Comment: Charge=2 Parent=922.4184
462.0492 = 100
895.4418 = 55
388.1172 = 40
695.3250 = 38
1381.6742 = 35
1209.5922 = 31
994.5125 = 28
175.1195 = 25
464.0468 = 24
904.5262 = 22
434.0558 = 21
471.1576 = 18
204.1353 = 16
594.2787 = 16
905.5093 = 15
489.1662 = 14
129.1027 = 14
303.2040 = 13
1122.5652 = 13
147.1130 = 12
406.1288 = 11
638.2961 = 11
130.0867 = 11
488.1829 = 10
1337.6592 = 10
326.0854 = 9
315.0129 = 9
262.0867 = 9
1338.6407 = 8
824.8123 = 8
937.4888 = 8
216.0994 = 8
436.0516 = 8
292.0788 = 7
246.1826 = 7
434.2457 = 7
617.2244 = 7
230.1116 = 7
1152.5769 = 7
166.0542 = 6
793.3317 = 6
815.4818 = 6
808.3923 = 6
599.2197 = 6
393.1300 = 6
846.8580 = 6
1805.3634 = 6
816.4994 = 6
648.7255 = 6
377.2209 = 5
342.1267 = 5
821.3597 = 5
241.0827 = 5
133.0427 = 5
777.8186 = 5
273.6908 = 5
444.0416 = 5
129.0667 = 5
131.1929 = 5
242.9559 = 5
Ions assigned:
mz,ion
147.1130,y1
246.1826,y2
434.2457,y3
594.2787,y4
695.3250,y5
895.4418,y7
994.5125,y8
1122.5652,y9
1209.5922,y10
1337.6592,y11
406.1288,b3
129.1027,y1-18
130.0867,y1-17
241.0827,b2-18
388.1172,b3-18
489.1662,b4-18
617.2244,b5-18
133.0427,immonium C(cam)
Match: EEM[Oxidation]TQSQVSITC[Carbamidomethyl]M[Carbamidomethyl]VK
Estimated probability: 70%
Not ruled out: n/a
Neutral mass: 1842.822 Da

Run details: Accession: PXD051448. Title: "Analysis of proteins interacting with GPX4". Organism: Homo sapiens. Cells lysed in NP40 buffer with protease/phosphatase inhibitors; 250 µg lysate incubated with anti-Flag magnetic beads, washed, bound proteins resolved by SDS-PAGE; LC-MS/MS on LTQ Orbitrap. Protease used: trypsin. The instrument in this experiment was LTQ Orbitrap; ions were fragmented by HCD.